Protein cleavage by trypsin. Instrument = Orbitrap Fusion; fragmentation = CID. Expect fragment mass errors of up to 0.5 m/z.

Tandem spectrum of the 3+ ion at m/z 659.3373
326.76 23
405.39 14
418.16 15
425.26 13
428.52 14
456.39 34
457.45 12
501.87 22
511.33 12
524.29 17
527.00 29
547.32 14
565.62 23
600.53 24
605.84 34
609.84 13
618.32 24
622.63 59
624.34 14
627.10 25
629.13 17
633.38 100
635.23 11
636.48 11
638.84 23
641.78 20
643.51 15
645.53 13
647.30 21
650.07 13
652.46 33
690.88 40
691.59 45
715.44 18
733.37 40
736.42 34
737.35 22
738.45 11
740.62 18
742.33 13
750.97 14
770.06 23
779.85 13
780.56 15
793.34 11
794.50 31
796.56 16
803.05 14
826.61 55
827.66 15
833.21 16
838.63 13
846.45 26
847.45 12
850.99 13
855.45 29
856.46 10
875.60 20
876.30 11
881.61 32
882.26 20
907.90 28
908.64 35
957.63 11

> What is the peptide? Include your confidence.
REEVVELFQLDAEDQR, probability 0.99

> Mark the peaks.
622.63	b10(2+)
733.37	y6
855.45	b7
846.45	y7
618.32	y5
501.87	b8(2+)
418.16	y3
428.52	b7(2+)
547.32	y4
779.85	b13(2+)
742.33	b6
847.45	y7 M+1
856.46	b7 M+1

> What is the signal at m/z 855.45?
The ion observed at m/z 855.45 is b7. It represents the first 7 residues (REEVVEL), charge 1+.